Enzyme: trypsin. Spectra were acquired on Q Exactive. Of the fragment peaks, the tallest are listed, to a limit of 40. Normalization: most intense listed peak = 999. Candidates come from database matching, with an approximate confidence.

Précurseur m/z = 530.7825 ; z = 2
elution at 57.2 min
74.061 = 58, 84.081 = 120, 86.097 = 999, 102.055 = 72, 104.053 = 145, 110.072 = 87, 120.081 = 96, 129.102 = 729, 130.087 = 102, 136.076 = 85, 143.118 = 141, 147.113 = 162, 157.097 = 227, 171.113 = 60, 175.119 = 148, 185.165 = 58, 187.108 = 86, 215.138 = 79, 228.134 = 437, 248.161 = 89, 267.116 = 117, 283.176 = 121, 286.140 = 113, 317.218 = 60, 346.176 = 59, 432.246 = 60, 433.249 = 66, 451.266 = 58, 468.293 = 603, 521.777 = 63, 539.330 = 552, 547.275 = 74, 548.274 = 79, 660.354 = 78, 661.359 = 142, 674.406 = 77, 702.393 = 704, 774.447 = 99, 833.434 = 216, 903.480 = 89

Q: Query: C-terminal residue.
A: That is arginine (R).

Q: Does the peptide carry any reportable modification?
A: None to report.

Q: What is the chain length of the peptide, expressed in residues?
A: It contains 10 residues.

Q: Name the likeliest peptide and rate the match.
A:
#1 GGLMYAPPVR | 0.99

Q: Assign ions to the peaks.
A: 86.097 -> imm(L/I), 702.393 -> y6, 468.293 -> y4, 539.330 -> y5, 228.134 -> b3, 833.434 -> y7, 175.119 -> y1, 104.053 -> imm(M), 143.118 -> internal GL-CO, 136.076 -> imm(Y), 521.777 -> precursor-H2O^2+, 171.113 -> internal GL, 451.266 -> y4-NH3

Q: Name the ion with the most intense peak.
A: m/z 86.097 corresponds to imm(L/I), i.e. the immonium ion of leucine or isoleucine.